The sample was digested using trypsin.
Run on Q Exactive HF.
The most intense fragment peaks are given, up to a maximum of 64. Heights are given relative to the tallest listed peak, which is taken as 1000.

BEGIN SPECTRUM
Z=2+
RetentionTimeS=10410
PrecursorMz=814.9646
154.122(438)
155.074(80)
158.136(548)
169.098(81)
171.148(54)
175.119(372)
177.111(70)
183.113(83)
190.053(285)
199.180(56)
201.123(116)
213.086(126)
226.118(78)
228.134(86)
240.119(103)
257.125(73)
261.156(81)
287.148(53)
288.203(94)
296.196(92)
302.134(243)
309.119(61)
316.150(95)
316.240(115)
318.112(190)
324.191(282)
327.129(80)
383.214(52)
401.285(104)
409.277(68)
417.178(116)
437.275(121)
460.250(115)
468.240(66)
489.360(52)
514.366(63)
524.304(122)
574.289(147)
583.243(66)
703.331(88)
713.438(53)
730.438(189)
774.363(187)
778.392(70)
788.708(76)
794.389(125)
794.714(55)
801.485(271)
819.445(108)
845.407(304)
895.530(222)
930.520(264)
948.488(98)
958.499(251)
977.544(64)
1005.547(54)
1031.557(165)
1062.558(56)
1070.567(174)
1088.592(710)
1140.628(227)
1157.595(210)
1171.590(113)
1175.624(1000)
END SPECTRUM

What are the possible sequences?
QVLLSGTEASEIILR
Reliability: confident, 99%
Other possibilities: none found

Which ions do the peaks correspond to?
175.119 (y1); 183.113 (LS-H2O internal); 201.123 (LS internal); 228.134 (b2); 288.203 (y2); 302.134 (TEA internal); 324.191 (b3-NH3); 401.285 (y3); 437.275 (b4-NH3); 514.366 (y4); 524.304 (b5-NH3); 730.438 (y6); 801.485 (y7); 930.520 (y8); 1031.557 (y9); 1070.567 (y10-H2O); 1088.592 (y10); 1175.624 (y11)

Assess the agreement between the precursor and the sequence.
The expected m/z is 814.9645, making the error +0.1 ppm.

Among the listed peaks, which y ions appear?
y1, y2, y3, y4, y6, y7, y8, y9, y10 and y11.

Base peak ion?
m/z 1175.624 represents y11, namely the last 11 residues (SGTEASEIILR), charge 1+.